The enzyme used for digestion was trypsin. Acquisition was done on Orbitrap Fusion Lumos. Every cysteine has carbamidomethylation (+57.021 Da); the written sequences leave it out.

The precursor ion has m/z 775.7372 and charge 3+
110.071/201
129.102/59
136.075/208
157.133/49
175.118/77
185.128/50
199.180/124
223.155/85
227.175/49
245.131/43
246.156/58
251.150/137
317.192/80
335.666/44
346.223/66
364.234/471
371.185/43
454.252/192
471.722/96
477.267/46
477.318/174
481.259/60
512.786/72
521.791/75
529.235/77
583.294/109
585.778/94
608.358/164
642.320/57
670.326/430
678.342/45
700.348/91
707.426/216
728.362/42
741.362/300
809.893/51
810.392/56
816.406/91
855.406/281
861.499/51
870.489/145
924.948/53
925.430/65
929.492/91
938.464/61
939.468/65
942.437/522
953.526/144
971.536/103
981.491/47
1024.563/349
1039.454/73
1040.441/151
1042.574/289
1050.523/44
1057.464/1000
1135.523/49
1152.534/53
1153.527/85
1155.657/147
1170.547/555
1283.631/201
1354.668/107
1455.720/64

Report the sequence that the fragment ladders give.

The 3+ precursor ion, m/z 775.7372, has neutral mass 2324.190 Da.

y series (read from the C-terminus; start 19.018, water plus a proton):
y1 175.118: +156.100 = R
y2 246.156: +71.038 = A
y3 317.192: +71.036 = A
y4 454.252: +137.060 = H
y5 583.294: +129.042 = E
y6 670.326: +87.032 = S
y7 741.362: +71.036 = A
y8 855.406: +114.044 = N
y9 942.437: +87.031 = S
y10 1057.464: +115.027 = D
y11 1170.547: +113.083 = L/I
y12 1283.631: +113.084 = L/I
y13 1354.668: +71.037 = A
y14 1455.720: +101.052 = T
Interval from the last y ion to the full peptide (MH+): 869.48 = an unread stretch

From a start of one proton (1.007), the b ions read from the N-terminal end:
b2 227.175: +226.168 = perhaps L/I + L/I
b3 364.234: +137.059 = H
b4 477.318: +113.084 = L/I
b5 608.358: +131.040 = M
b6 707.426: +99.068 = V
b7 870.489: +163.063 = Y
b8 971.536: +101.047 = T
b9 1042.574: +71.038 = A
b10 1155.657: +113.083 = L/I

What the steps support is <226.168>HLMVYTALLDSNASEHAAR; they leave the rest open. Mass does not tell L from I, so L stands for either.

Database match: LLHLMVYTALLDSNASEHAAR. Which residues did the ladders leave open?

LL accounts for the 226.168 gap (calc. 226.168).
Total: 2324.195 Da calculated, 2324.190 Da from the precursor.

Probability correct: 99%
Annotated peaks:
| m/z | ion |
|---|---|
| 110.071 | imm(H) |
| 136.075 | imm(Y) |
| 157.133 | int. AL-CO |
| 175.118 | y1 |
| 185.128 | int. AL |
| 199.180 | a2 |
| 223.155 | int. LH-CO |
| 227.175 | b2 |
| 245.131 | int. LM |
| 246.156 | y2 |
| 251.150 | int. LH |
| 317.192 | y3 |
| 335.666 | y6 2+ |
| 346.223 | b3-H2O |
| 364.234 | b3 |
| 371.185 | y7 2+ |
| 454.252 | y4 |
| 471.722 | y9 2+ |
| 477.267 | b8-H2O 2+ |
| 477.318 | b4 |
| 481.259 | int. HLMV |
| 512.786 | b9-H2O 2+ |
| 521.791 | b9 2+ |
| 529.235 | y10 2+ |
| 583.294 | y5 |
| 585.778 | y11 2+ |
| 608.358 | b5 |
| 642.320 | y12 2+ |
| 670.326 | y6 |
| 700.348 | y19 3+ |
| 707.426 | b6 |
| 728.362 | y14 2+ |
| 741.362 | y7 |
| 809.893 | y15 2+ |
| 810.392 | y15 2+ isotope |
| 855.406 | y8 |
| 870.489 | b7 |
| 924.948 | y17 2+ |
| 942.437 | y9 |
| 953.526 | b8-H2O |
| 971.536 | b8 |
| 981.491 | y18 2+ |
| 1024.563 | b9-H2O |
| 1039.454 | y10-H2O |
| 1040.441 | y10-NH3 |
| 1042.574 | b9 |
| 1057.464 | y10 |
| 1152.534 | y11-H2O |
| 1153.527 | y11-NH3 |
| 1155.657 | b10 |
| 1170.547 | y11 |
| 1283.631 | y12 |
| 1354.668 | y13 |
| 1455.720 | y14 |